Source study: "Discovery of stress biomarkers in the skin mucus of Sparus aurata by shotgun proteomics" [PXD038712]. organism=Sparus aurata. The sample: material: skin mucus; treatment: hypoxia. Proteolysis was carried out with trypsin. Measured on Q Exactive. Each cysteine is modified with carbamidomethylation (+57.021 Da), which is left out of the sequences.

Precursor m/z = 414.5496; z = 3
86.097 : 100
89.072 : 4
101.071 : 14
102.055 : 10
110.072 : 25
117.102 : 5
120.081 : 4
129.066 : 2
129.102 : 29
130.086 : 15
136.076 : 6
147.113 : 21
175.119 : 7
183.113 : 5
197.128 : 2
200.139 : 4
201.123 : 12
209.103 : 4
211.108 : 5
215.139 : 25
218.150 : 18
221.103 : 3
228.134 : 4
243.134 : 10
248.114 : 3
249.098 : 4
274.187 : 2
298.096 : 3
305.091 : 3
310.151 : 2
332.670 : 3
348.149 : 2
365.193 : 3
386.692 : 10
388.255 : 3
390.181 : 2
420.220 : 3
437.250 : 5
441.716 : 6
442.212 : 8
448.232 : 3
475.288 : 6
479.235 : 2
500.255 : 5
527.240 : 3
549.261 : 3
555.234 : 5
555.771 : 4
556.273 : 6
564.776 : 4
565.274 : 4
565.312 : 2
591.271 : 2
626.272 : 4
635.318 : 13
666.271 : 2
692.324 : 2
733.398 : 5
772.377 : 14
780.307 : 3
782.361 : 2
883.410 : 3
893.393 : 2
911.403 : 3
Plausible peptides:
- LEVQHCSGIAK (0.99)
Elemental formula: C52H88N16O17S | Calculated mass: 1240.6234 Da | Precursor error: +2.9 ppm | Matched intensity: 77% | Bond coverage: 9 of 10 | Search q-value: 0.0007 | Protein: Plakophilin 1 (PKP1, A0A671YI06) | Protein positions: 324-334 | Species: Sparus aurata | Measured neutral mass: 1240.627 Da | Order taken from the database: V3-Q4
Fragment ions: 86.097 = imm(L/I), 101.071 = imm(Q), 102.055 = imm(E), 110.072 = imm(H), 129.102 = y1-H2O+, 130.086 = y1-NH3+, 147.113 = y1+, 200.139 = y2-H2O+, 201.123 = y2-NH3+, 215.139 = a2+, 218.150 = y2+, 228.134 = int. VQ, 243.134 = b2+, 298.096 = int. HC, 305.091 = int. CSG, 365.193 = int. VQH, 386.692 = y7++, 388.255 = y4+, 441.716 = y8-H2O++, 442.212 = y8-NH3++, 475.288 = y5+, 500.255 = y9++, 555.771 = y10-H2O++, 564.776 = y10++, 565.274 = y10++ 13C, 635.318 = y6+, 772.377 = y7+, 883.410 = y8-NH3+, 893.393 = b8-H2O+, 911.403 = b8+